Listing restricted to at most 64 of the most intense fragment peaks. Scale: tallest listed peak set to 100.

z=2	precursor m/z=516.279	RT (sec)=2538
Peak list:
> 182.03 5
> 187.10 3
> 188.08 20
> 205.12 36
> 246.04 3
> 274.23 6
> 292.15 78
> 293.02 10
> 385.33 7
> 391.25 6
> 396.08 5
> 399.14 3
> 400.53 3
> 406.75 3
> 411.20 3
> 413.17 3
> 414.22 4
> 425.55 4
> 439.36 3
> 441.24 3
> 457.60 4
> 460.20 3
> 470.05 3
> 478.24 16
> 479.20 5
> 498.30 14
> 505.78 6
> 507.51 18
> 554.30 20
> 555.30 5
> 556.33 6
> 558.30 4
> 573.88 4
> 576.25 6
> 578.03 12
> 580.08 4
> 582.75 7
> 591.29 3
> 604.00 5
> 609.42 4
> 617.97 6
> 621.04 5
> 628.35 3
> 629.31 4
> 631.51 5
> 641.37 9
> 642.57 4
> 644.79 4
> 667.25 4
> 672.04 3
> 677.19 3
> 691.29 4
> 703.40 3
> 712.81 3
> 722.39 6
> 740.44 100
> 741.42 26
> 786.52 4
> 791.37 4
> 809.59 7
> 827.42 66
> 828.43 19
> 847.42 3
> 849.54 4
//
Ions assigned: y1+ = 205.12 | y2+ = 292.15 | y3+ = 391.25 | y4+ = 478.24 | y5+ = 591.29 | y7+ = 847.42 | b4+ = 441.24 | b5+ = 554.30 | b6+ = 641.37 | b7+ = 740.44 | b8+ = 827.42 | y1-H2O+ = 187.10 | y1-NH3+ = 188.08 | y4-H2O+ = 460.20 | b7-H2O+ = 722.39 | p-H2O++ = 507.51 | y4+ M+1 = 479.20 | b5+ M+1 = 555.30 | b7+ M+1 = 741.42 | b8+ M+1 = 828.43
Likeliest peptide: SPKQISVSW
P(correct): 0.99
PTMs: none; Elemental formula: C47H74N12O14; Theoretical neutral mass: 1030.5447 Da; Matched intensity: 68%; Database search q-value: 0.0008; Stretches of unproven order: S1-P2, K3-Q4

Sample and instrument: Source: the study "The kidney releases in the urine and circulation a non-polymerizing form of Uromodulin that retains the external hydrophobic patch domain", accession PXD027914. In terms of species, the sample is from Homo sapiens. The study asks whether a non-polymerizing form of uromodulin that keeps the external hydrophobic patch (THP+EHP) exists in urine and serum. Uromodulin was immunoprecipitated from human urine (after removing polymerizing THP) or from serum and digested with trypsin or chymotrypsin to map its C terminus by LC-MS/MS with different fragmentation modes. Proteolysis: chymotrypsin. Fragmentation was done with CID. Fragment masses are of low resolution, good to about 0.5 m/z.